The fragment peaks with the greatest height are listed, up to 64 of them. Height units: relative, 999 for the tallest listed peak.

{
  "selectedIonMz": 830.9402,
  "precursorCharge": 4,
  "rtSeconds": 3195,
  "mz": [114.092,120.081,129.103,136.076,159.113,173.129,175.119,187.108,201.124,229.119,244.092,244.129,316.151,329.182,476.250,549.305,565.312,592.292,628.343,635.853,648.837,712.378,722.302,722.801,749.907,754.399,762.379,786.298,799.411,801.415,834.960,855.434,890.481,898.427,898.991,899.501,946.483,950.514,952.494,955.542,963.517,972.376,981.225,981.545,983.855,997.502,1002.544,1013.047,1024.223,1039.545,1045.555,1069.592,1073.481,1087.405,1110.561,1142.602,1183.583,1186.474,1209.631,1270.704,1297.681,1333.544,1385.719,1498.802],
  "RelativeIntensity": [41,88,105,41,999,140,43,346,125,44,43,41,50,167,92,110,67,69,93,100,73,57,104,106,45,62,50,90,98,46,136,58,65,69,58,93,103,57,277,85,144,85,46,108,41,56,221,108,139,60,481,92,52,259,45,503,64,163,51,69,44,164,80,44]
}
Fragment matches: 120.081 Imm-F, 136.076 Imm-Y, 159.113 a(2), 175.119 y(1), 187.108 b(2), 201.124 internal VE-CO, 229.119 internal VE, 244.129 internal DK, 316.151 b(3), 565.312 y(4), 592.292 b(11)^2, 628.343 b(6), 635.853 y(10)^2, 648.837 b(12)^2, 712.378 y(5), 749.907 y(12)^2, 799.411 y(6), 834.960 y(14)^2, 855.434 b(16)^2, 890.481 y(15)-NH3^2, 898.991 y(15)^2, 946.483 y(7), 950.514 y(24)^3, 963.517 y(16)^2, 1002.544 y(26)^3, 1013.047 y(17)^2, 1045.555 y(8), 1069.592 y(18)^2, 1142.602 y(9), 1183.583 b(11), 1270.704 y(10), 1385.719 y(11), 1498.802 y(12)
Best hit: SVEGVRPPM[+15.9949]DVLVEQGLLDKPVFSFYLNR
Estimated probability: 0.99
Modified residues: oxidation on M9
Calculated mass: 3319.7275 Da
Error: +1.3 ppm
Share of listed intensity explained: 61%
Bonds covered: 20 of 28
Protein's organism: Homo sapiens
Measured neutral mass: 3319.732 Da

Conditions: Taxon: Homo sapiens. The data were collected using HCD fragmentation.